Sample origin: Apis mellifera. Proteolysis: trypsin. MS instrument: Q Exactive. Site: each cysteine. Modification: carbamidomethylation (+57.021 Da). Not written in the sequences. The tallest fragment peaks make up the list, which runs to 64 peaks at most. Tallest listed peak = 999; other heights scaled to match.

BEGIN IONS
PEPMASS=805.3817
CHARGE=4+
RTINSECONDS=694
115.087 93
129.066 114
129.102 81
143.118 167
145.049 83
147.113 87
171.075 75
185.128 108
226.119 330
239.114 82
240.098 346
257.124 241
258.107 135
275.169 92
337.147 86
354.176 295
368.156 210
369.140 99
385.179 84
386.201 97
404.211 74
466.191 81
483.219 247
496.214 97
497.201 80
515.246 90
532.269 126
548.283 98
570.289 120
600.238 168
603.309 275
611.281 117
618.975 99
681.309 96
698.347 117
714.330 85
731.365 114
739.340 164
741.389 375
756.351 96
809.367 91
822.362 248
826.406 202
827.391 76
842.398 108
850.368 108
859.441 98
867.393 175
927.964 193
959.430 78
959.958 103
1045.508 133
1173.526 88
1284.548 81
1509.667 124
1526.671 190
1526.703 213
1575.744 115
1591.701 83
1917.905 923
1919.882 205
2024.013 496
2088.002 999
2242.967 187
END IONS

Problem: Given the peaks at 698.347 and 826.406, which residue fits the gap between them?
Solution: Observed 128.059, residue mass 128.059, matched to glutamine (Q).

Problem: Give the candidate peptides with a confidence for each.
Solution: LAEQQQQPQQEQQQPQQEGQQQAQEQK, very strong, 99%

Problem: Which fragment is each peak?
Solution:
- y1-H2O, 129.10
- y1, 147.11
- b2, 185.13
- y2, 275.17
- internal QQP, 354.18
- y3-H2O, 386.20
- y3, 404.21
- internal PQQE, 483.22
- y4-NH3, 515.25
- y4, 532.27
- b5, 570.29
- y5, 603.31
- internal PQQEQ, 611.28
- b6, 698.35
- y6, 731.37
- internal PQQEQQ, 739.34
- b7-NH3, 809.37
- b7, 826.41
- y7-NH3, 842.40
- y13, 1526.70
- b16, 1917.91